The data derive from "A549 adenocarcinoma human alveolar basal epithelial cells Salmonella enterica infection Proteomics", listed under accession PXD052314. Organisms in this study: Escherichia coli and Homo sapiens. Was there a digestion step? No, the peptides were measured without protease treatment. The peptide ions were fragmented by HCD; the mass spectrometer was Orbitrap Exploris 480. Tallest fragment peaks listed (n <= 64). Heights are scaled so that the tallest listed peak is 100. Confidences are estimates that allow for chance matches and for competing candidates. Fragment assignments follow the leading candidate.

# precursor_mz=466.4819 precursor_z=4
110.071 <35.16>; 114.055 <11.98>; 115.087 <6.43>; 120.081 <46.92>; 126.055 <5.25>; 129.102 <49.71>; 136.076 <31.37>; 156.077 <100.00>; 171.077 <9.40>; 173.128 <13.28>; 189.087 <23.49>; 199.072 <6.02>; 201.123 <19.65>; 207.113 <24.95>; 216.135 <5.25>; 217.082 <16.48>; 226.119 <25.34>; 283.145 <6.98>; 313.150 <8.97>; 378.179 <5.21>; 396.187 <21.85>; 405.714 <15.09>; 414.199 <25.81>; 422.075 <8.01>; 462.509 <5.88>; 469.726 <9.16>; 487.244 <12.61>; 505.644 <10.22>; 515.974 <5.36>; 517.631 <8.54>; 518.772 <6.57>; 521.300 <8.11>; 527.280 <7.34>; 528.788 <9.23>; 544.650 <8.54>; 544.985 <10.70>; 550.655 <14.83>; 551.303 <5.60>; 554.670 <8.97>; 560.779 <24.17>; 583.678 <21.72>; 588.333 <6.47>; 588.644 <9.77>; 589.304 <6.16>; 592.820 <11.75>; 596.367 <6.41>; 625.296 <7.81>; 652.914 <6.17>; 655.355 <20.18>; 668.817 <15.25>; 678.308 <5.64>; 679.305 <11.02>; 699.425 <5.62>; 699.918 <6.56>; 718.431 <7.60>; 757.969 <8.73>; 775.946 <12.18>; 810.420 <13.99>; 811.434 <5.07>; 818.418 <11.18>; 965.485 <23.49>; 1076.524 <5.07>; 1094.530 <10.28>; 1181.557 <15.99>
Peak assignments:
156.077  y1
810.420  y7
405.714  y7^2+
487.244  y8^2+
560.779  y9^2+
625.296  y10^2+
668.817  y11^2+
226.119  b2
313.150  b3
414.199  b4
527.280  b5
396.187  b4-H2O
171.077  int(ST-H2O)
173.128  int(LS-CO)
189.087  int(ST)
199.072  int(SE-H2O)
201.123  int(LS)
217.082  int(SE)
655.355  int(PRDSAK)
110.071  immonium H
120.081  immonium F
136.076  immonium Y
Possible identities: {"PQSTLSEFYPRDSAKH": 0.99}
Modified residues: none; Molecular formula: C82H123N23O27; Calculated monoisotopic mass: 1861.8959 Da; Explained intensity: 54%; Protein: V-type proton ATPase subunit B, brain isoform (ATP6V1B2, P21281); Measured neutral mass: 1861.898 Da; Residues whose order the peaks leave open: P1-Q2, P10-K15